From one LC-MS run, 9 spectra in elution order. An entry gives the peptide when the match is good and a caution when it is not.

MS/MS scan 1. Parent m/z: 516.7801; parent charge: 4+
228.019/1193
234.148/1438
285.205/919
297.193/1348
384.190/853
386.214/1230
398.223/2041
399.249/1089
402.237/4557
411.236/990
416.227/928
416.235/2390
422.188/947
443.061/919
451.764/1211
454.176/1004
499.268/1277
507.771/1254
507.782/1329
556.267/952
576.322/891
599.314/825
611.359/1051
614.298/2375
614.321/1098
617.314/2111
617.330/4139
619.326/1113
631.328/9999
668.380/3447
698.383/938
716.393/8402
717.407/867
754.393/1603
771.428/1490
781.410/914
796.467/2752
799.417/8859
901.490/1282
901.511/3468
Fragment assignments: no assignments
Peptide call: no confident match
Several fragments fit a peptide of similar m/z: MGKVTNPAKS (2+), giving 402.24 is y4; 416.24 is b4; 716.39 is y7; 799.42 is b8; 901.51 is y9

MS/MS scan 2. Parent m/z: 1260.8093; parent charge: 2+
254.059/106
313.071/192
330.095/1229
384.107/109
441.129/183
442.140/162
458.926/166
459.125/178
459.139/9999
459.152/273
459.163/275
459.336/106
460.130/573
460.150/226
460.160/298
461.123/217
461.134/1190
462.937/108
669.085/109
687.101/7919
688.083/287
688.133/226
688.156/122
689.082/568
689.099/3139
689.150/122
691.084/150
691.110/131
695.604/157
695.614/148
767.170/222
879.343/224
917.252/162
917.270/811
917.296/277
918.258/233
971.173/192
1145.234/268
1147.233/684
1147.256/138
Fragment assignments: no assignments
Peptide call: unassigned

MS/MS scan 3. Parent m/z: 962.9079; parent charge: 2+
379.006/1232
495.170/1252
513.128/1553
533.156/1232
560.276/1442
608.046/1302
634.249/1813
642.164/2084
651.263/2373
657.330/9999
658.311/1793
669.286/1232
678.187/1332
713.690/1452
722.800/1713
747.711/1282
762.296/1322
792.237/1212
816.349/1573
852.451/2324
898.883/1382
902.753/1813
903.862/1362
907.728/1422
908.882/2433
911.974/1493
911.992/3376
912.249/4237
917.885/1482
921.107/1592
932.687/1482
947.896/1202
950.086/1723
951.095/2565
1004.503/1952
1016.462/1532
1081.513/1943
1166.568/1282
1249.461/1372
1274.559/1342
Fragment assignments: no assignments
Peptide call: none found

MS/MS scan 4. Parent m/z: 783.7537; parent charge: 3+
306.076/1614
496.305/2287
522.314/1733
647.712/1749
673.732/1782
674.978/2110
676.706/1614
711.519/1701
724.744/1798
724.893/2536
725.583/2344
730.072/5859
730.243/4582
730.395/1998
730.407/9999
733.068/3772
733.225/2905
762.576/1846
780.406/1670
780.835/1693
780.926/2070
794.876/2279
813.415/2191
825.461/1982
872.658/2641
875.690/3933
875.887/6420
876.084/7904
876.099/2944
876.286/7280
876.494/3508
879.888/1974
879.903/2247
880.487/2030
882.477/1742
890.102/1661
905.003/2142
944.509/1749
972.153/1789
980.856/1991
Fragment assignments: no assignments
Peptide call: unidentified

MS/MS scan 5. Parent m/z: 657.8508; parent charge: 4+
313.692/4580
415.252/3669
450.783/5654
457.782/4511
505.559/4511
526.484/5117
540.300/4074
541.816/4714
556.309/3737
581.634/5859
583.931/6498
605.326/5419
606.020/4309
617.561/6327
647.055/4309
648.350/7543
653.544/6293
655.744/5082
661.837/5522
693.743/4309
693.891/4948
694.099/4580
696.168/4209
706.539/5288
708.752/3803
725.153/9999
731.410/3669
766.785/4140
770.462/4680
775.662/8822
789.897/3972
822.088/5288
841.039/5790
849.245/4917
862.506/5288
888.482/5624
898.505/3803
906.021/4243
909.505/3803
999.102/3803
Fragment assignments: no assignments
Peptide call: none found

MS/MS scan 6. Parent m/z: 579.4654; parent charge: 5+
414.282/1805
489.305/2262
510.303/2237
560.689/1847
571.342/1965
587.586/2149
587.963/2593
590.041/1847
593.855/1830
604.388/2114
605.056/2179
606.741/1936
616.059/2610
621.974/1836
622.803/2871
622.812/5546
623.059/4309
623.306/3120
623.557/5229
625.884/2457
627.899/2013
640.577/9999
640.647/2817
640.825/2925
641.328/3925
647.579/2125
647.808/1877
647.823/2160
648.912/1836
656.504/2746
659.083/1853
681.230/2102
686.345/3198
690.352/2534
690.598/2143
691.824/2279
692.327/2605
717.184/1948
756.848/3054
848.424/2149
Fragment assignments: no assignments
Peptide call: not identified

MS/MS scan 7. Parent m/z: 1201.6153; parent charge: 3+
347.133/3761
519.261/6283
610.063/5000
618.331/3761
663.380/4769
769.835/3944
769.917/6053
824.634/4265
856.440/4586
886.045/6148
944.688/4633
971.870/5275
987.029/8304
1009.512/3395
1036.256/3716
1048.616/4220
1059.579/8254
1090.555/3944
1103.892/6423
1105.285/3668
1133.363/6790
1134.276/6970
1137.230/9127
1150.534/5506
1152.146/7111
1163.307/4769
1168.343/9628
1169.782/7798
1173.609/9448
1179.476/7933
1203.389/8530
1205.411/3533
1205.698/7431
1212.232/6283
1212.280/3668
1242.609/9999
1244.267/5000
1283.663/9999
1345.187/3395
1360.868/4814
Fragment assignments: no assignments
Peptide call: unassigned

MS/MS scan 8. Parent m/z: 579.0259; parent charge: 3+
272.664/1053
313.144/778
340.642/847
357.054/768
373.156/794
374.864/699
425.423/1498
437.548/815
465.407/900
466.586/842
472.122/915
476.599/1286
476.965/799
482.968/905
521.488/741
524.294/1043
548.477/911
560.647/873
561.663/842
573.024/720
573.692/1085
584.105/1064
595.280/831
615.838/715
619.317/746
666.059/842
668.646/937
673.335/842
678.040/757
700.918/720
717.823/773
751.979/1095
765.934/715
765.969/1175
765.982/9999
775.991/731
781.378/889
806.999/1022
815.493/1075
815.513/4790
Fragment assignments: no assignments
Peptide call: none found

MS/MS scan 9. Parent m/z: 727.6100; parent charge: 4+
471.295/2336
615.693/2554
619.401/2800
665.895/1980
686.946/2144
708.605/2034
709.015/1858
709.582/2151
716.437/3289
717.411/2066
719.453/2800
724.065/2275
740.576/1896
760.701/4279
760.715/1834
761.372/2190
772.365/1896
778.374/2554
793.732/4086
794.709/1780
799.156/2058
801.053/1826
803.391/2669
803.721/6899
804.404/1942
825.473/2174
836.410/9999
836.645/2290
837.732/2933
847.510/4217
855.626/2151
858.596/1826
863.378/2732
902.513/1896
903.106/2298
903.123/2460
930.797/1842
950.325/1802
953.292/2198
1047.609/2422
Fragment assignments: no assignments
Peptide call: no reliable match

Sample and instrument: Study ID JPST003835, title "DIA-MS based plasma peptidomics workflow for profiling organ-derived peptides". Sample origin: Mus musculus. Endogenous peptide extraction from mouse plasma (6 µL equivalent) and organs (400 µg equivalent); timsTOF HT LC-MS with DDA and DIA acquisition; some liver DDA runs compare precursor charge ranges 1-5 and 2-5. These are peptides measured without any protease digest. Measured on timsTOF HT.